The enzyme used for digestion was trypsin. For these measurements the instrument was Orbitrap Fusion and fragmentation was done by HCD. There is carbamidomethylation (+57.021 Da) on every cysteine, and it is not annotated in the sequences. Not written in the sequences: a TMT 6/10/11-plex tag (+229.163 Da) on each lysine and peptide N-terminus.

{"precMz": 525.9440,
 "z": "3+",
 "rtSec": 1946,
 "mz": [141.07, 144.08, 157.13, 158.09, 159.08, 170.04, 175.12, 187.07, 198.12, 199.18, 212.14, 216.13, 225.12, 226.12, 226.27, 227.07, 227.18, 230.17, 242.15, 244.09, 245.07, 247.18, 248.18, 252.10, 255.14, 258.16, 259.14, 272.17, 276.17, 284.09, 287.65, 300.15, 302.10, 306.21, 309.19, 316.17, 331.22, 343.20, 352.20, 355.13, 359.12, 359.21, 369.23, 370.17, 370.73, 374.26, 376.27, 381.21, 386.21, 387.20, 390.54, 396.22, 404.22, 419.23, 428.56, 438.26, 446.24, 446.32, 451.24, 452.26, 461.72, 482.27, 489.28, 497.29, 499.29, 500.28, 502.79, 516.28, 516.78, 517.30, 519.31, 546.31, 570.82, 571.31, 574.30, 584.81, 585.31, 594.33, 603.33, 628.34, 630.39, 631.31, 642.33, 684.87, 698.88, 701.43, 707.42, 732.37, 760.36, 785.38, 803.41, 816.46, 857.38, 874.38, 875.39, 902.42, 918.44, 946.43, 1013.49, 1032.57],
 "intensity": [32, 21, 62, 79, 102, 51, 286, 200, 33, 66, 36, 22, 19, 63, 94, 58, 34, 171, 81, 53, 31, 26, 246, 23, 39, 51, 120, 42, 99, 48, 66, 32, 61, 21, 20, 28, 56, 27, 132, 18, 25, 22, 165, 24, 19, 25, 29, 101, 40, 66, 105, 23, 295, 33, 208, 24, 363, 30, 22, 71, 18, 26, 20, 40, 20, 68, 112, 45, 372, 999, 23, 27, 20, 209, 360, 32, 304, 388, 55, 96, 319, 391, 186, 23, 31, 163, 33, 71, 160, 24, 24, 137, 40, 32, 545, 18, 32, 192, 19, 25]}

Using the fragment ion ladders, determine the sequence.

Precursor (3+) at m/z 525.9440: neutral mass 1574.810 Da.

Series: y; read from: C-terminus; start: water plus a proton (19.018):
y1 175.12: +156.10 = R
y2 276.17: +101.05 = T
y3 404.22: +128.05 = Q
y4 517.30: +113.08 = L/I
y5 630.39: +113.09 = L/I
y6 701.43: +71.04 = A
y7 816.46: +115.03 = D
MH+ exceeds the last y ion by 759.36, corresponding to an unresolved gap

b ladder, read from the N-terminal end, beginning with a proton (1.007):
b1 331.22: +330.21 = T with the terminal +229.16
b2 446.24: +115.02 = D
b 574.30: +128.06 = a gap consistent with Q, or A + G
b 760.36: +186.06 = a gap consistent with W, or A + D, or E + G
b 875.39: +115.03 = D
b 946.43: +71.04 = A

So far the sequence reads TD[128.06][186.06]DALLQTR, with masses in place of the unread parts. I and L are not distinguished.

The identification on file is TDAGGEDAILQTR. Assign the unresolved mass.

The gap of 128.06 is AG, calculated 128.059.
The gap of 186.06 is GE, calculated 186.064.
Peptide mass: 1574.810 Da (calculated).

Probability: 99%
Fragment annotation:
| m/z | ion |
|---|---|
| 175.12 | y1 |
| 276.17 | y2 |
| 404.22 | y3 |
| 517.30 | y4 |
| 630.39 | y5 |
| 701.43 | y6 |
| 816.46 | y7 |
| 331.22 | b1 |
| 446.24 | b2 |
| 574.30 | b4 |
| 760.36 | b6 |
| 875.39 | b7 |
| 946.43 | b8 |
| 158.09 | y1-NH3 |
| 258.16 | y2-H2O |
| 259.14 | y2-NH3 |
| 386.21 | y3-H2O |
| 387.20 | y3-NH3 |
| 499.29 | y4-H2O |
| 500.28 | y4-NH3 |
| 857.38 | b7-H2O |
| 489.28 | a3 |
| 546.31 | a4 |
| 732.37 | a6 |
| 159.08 | int(DA-CO) |
| 187.07 | int(DA) |
| 199.18 | int(IL-CO) |
| 227.07 | int(ED-H2O) |
| 227.18 | int(IL) |
| 242.15 | int(LQ) |
| 244.09 | int(DAG) |
| 245.07 | int(ED) |
| 284.09 | int(GED-H2O) |
| 300.15 | int(DAI) |
| 302.10 | int(GED) |
| 343.20 | int(LQT) |
| 359.12 | int(GGED) |
| 230.17 | cleaved tag |